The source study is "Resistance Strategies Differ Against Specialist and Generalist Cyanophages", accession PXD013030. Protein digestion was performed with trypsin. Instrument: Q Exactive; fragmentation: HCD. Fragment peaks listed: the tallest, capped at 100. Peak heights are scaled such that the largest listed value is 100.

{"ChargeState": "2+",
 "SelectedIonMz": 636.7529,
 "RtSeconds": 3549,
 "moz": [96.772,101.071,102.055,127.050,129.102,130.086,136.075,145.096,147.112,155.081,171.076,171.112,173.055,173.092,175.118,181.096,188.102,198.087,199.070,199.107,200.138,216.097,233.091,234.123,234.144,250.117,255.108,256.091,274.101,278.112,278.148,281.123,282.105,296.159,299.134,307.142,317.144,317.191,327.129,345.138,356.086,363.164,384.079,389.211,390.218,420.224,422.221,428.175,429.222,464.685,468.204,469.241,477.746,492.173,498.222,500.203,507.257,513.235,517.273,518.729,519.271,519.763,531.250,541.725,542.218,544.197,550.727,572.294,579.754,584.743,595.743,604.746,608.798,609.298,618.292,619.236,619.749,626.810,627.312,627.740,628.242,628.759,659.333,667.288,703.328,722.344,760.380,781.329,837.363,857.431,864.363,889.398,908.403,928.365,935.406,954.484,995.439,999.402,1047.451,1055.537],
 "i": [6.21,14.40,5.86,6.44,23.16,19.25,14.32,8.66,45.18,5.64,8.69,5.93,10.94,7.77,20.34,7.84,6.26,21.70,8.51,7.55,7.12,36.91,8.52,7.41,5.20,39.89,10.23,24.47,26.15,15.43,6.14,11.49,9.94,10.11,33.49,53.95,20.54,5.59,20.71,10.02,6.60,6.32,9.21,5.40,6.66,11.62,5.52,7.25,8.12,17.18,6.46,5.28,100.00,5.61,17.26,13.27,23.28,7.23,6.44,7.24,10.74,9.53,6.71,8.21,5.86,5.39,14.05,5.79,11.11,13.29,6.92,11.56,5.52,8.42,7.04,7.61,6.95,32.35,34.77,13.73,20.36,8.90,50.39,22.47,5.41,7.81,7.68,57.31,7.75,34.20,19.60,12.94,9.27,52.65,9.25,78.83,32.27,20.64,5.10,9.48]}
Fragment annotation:
| m/z | ion |
|---|---|
| 147.11 | y(1) +K |
| 307.14 | y(2) +C(+57.02) |
| 420.22 | y(3) +L |
| 507.26 | y(4) +S |
| 667.29 | y(5) +C(+57.02) |
| 781.33 | y(6) +N |
| 928.37 | y(7) +M(+15.99) |
| 464.69 | y(7)(2+) |
| 999.40 | y(8) +A |
| 500.20 | y(8)(2+) |
| 550.73 | y(9)(2+) +T |
| 173.06 | b(2) +GD |
| 274.10 | b(3) +T |
| 345.14 | b(4) +A |
| 492.17 | b(5) +M(+15.99) |
| 129.10 | y(1)-H2O |
| 130.09 | y(1)-NH3 |
| 864.36 | y(7)-CH4SO |
| 935.41 | y(8)-CH4SO |
| 468.20 | y(8)-CH4SO(2+) |
| 518.73 | y(9)-CH4SO(2+) |
| 541.73 | y(9)-H2O(2+) |
| 542.22 | y(9)-NH3(2+) |
| 256.09 | b(3)-H2O |
| 327.13 | b(4)-H2O |
| 428.18 | b(5)-CH4SO |
| 317.14 | a(4) |
| 627.74 | p-H2O(2+) |
| 628.24 | p-NH3(2+) |
Plausible peptides: {"GDTAM(+15.99)NC(+57.02)SLC(+57.02)K": "99%"}
Formula: C47H81N15O20S3
Calculated monoisotopic mass: 1271.4944 Da
Precursor error: -2.5 ppm
Intensity explained: 37%
Backbone bonds with an ion: 9 of 10
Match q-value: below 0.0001
Observed mass: 1271.491 Da
Residues the ladder does not order: G1-D2